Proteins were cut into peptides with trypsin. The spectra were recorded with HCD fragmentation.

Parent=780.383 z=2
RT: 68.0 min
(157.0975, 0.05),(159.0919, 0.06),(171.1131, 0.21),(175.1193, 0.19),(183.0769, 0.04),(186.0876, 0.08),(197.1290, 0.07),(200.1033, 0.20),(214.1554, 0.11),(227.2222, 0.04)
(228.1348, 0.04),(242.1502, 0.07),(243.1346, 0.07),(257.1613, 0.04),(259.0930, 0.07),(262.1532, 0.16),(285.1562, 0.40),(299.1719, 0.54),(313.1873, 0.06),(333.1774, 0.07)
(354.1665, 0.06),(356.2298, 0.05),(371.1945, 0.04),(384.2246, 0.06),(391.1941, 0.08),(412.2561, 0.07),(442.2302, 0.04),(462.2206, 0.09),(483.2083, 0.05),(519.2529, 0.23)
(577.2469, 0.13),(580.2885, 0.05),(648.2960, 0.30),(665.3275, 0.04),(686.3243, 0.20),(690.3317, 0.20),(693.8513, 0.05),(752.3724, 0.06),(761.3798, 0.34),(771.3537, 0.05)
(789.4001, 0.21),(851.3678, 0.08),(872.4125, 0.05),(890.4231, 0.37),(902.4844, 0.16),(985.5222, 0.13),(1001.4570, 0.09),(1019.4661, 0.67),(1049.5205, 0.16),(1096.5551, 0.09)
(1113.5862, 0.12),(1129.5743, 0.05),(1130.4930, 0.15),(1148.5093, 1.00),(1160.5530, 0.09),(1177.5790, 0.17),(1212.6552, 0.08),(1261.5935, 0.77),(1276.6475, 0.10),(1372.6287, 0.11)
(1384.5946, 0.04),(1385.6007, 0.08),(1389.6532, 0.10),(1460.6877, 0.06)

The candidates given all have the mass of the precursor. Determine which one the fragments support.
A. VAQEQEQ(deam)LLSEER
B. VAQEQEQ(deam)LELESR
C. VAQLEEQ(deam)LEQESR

C

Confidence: 0.99
Fragment annotation:
175.12: y1 +R
262.15: y2 +S
391.19: y3 +E
519.25: y4 +Q
648.30: y5 +E
761.38: y6 +L
890.42: y7 +Q(deam)
1019.47: y8 +E
1148.51: y9 +E
1261.59: y10 +L
1389.65: y11 +Q
1460.69: y12 +A
171.11: b2 +VA
299.17: b3 +Q
412.26: b4 +L
872.41: y7-H2O
1001.46: y8-H2O
1130.49: y9-H2O
1372.63: y11-NH3
686.32: y11-H2O²⁺
200.10: AQ internal
214.16: QL-CO internal
242.15: QL internal
243.13: LE internal
259.09: EE internal
313.19: AQL internal
371.19: QLE internal
442.23: AQLE internal